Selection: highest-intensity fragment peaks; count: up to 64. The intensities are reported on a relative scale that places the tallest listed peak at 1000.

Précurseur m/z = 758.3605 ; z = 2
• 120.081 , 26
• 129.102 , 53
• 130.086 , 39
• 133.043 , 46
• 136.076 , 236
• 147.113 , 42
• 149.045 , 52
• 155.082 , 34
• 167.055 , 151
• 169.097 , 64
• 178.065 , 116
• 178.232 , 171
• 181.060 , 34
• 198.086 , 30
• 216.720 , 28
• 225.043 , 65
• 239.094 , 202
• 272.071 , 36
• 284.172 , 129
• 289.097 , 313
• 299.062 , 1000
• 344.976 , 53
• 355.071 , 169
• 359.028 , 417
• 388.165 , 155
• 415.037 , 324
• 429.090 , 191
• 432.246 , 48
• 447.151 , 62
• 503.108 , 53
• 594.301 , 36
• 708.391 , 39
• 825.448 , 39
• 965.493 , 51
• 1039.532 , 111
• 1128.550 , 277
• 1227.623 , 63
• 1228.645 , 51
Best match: C(+57.02)QVYQEYIDAVK (confidence 0.99)
Explained intensity: 28%
Cleavages seen: 6 of 11
Organism: Trichoplusia ni
Precursor neutral mass: 1514.706 Da
Stretches of unproven order: C1-Q2, Q5-E6, Y7-I8, D9-V11
What each peak is: 147.113 [y1], 432.246 [y4], 708.391 [y6], 965.493 [y8], 1128.550 [y9], 1227.623 [y10], 289.097 [b2], 388.165 [b3], 129.102 [y1-H2O], 130.086 [y1-NH3], 272.071 [b2-NH3], 133.043 [a1], 136.076 [Imm-Y]

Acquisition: Species in the dataset: Spodoptera frugiperda and Trichoplusia ni. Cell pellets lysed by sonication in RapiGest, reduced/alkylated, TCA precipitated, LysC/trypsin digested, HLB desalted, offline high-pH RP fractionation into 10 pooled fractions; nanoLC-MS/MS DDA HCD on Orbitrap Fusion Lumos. Peptides were produced with trypsin as the protease. The peak lists were processed by MaxQuant, which moves fragments of known charge to their 1+ m/z.